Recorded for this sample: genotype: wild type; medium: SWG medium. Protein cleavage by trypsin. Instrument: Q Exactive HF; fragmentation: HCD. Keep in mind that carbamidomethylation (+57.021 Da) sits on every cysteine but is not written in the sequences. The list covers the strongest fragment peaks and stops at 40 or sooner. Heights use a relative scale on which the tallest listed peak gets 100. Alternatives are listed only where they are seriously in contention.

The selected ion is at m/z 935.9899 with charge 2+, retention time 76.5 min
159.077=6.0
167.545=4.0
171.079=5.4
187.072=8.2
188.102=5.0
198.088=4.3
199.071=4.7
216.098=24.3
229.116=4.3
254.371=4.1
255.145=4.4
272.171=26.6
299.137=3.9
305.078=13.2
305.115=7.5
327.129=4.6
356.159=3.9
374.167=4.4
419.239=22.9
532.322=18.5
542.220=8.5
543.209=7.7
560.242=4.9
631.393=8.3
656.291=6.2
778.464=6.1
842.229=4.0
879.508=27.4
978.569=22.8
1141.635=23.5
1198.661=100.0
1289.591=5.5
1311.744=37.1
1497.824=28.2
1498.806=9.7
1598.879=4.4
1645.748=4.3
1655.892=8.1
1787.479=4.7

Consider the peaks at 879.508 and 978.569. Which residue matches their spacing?
The observed gap, 99.061, agrees with the residue mass of valine (V), 99.068.

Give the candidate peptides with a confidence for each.
NTGTGEIGYVTFVLFPR (prob. 0.99)

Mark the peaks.
int(TG) (159.077), int(GE) (187.072), a(2) (188.102), b(2)-H2O (198.088), b(2)-NH3 (199.071), b(2) (216.098), y(2)-NH3 (255.145), y(2) (272.171), b(4)-H2O (356.159), b(4) (374.167), y(3) (419.239), y(4) (532.322), b(6)-H2O (542.220), b(6)-NH3 (543.209), b(6) (560.242), y(5) (631.393), b(7)-NH3 (656.291), y(6) (778.464), y(7) (879.508), y(8) (978.569), y(9) (1141.635), y(10) (1198.661), y(11) (1311.744), y(13) (1497.824), y(14) (1598.879), y(15) (1655.892)

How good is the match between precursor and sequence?
The calculated m/z comes out at 935.9885, for an error of +1.5 ppm.

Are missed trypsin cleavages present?
None present.

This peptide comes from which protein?
Arp2/3 complex 34 kDa subunit (SMACR_00432, A0A8S8ZUI1), residues 232 to 248.